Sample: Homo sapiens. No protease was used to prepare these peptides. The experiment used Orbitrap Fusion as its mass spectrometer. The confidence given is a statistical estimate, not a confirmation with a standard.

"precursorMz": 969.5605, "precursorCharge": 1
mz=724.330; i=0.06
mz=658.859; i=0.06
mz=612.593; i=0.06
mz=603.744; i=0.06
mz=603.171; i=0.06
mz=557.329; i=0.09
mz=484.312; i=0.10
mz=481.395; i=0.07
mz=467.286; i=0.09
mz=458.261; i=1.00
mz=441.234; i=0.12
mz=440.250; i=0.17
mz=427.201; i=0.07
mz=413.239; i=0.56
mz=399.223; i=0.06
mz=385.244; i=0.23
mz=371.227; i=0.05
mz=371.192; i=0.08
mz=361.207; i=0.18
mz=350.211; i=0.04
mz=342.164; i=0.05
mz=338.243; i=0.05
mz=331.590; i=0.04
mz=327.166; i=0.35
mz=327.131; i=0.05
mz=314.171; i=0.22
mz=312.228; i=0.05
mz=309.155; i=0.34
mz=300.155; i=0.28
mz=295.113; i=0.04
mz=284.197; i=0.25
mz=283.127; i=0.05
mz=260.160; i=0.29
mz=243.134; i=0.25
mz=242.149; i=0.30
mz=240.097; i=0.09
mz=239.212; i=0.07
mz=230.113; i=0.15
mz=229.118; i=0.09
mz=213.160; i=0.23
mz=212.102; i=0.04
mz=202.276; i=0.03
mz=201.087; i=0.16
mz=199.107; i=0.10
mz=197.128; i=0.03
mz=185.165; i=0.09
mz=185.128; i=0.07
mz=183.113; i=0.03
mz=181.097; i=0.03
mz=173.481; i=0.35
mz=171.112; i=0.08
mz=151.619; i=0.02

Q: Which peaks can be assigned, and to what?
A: a2 at 185.165, b2 at 213.160, y2-H2O at 242.149, y2 at 260.160, b3 at 284.197, internal AEV at 300.155, internal PTQ-H2O at 309.155, internal LAE at 314.171, internal PTQ at 327.166, y3 at 361.207, a4 at 385.244, b4 at 413.239, y4-H2O at 440.250, y4-NH3 at 441.234, y4 at 458.261, y5 at 557.329

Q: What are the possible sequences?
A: VLAEVPTQL
Reliability: high